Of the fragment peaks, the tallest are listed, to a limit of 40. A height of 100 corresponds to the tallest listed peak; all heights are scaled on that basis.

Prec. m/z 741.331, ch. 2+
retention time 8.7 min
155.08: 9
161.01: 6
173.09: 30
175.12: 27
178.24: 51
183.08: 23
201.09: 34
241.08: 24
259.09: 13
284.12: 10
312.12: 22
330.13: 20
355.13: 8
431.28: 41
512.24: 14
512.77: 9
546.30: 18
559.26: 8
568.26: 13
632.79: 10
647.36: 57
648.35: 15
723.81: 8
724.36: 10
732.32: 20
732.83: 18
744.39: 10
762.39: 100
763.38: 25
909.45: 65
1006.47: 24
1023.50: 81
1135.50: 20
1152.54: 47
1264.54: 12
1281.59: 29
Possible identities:
* EAEENFDTDQKR [0.99]
Modifications: none; Monoisotopic mass: 1480.6430 Da; Matched intensity: 73%; Order taken from the database: E1-A2, T8-D9, Q10-K11
Annotation: a2 = 173.09, y1 = 175.12, b2-H2O = 183.08, b2 = 201.09, int(EE-H2O) = 241.08, int(EE) = 259.09, b3-H2O = 312.12, b3 = 330.13, y3 = 431.28, y9-NH3++ = 568.26, y10-NH3++ = 632.79, y5 = 647.36, p-NH3++ = 732.83, y6 = 762.39, y7 = 909.45, y8-NH3 = 1006.47, y8 = 1023.50, y9 = 1152.54, y10 = 1281.59

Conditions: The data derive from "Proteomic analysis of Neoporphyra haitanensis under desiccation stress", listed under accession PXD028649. The sample was obtained from Pyropia haitanensis. The sample: material: thalli; treatment: hydrated (control). The protein sample was treated with trypsin for digestion. How were the spectra acquired? On Orbitrap Fusion Lumos, using HCD.